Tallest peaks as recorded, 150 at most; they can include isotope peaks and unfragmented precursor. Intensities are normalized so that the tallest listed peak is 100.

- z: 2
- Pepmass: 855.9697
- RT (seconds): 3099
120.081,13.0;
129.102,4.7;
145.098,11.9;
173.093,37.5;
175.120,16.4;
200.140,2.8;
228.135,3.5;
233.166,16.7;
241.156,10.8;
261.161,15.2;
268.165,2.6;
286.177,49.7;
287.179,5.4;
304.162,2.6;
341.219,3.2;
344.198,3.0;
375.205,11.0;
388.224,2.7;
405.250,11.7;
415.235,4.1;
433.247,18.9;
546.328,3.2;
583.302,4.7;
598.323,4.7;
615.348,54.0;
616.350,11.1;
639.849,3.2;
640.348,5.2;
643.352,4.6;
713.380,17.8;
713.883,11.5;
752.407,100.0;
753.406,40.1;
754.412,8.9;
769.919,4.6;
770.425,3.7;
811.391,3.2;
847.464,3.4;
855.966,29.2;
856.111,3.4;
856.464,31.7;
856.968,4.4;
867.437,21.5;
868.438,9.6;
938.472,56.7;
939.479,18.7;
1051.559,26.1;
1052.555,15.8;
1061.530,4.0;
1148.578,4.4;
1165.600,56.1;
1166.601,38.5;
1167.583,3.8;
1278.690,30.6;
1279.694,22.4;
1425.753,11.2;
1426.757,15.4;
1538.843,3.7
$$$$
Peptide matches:
  TALFLNLADHPTIER (99%)
Calculated mass: 1709.9101 Da | Error: +8.6 ppm | Explained intensity: 95% | From protein: V-type proton ATPase subunit B (vatB, Q76NU1) | Location: 234-248 | Protein's organism: Dictyostelium discoideum | Residues whose order the peaks leave open: T1-A2, P11-I13
Fragment annotation: y1 175.12, y2 304.16, y5 615.35, y6 752.41, y7 867.44, y8 938.47, y9 1051.56, y10 1165.60, y10++ 583.30, y11 1278.69, y11++ 639.85, y12 1425.75, y12++ 713.38, y13 1538.84, y13++ 769.92, b2 173.09, b3 286.18, b4 433.25, b5 546.33, y5-NH3 598.32, y10-NH3 1148.58, b3-H2O 268.17, b4-H2O 415.24, b6-NH3 643.35, a2 145.10, a4 405.25, parent++ 855.97, internal LN-CO 200.14, internal LN 228.14, internal LF-CO 233.17, internal LF 261.16, internal LNL 341.22, internal FLN 375.21, immonium F 120.08, b3 isotope 287.18, y5 isotope 616.35, y12++ isotope 713.88, y6 isotope 753.41, y6 2nd isotope 754.41, y13++ isotope 770.43, parent++ isotope 856.46, parent++ 2nd isotope 856.97, y7 isotope 868.44, y8 isotope 939.48, y9 isotope 1052.56, y10 isotope 1166.60, y11 isotope 1279.69, y12 isotope 1426.76

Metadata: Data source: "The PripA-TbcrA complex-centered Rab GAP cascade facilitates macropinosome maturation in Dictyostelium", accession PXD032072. The sample was obtained from Dictyostelium discoideum. Proteins were digested with trypsin. Instrument and fragmentation method: Q Exactive, HCD.